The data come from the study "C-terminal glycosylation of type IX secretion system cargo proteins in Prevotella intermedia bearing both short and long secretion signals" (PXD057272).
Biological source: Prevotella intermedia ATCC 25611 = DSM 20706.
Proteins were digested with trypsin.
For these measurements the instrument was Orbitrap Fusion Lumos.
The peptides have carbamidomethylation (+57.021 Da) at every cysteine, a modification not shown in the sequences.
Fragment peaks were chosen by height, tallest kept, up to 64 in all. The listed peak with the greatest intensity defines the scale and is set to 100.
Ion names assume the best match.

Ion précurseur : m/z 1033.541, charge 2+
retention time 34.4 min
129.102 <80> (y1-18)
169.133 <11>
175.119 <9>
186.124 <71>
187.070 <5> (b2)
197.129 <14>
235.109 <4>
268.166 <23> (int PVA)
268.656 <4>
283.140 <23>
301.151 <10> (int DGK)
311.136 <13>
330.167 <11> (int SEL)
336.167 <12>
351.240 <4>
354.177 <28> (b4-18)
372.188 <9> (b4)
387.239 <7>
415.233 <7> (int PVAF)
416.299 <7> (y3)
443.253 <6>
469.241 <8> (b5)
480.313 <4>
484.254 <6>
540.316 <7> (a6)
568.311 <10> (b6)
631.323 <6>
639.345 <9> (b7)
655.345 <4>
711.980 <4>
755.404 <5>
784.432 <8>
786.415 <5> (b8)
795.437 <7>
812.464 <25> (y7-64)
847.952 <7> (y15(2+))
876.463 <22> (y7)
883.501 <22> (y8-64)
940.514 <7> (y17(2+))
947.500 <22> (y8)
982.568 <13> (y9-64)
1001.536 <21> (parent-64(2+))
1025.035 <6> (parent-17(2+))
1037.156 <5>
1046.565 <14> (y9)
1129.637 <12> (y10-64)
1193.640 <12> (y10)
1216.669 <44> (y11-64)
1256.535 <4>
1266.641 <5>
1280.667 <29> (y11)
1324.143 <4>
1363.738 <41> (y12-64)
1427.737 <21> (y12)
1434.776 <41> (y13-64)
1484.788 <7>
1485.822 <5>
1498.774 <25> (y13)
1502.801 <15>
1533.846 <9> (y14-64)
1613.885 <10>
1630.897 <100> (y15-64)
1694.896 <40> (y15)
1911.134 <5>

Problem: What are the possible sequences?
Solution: ADGKPVAFSFVAPM[Oxidation]SELRK - 99%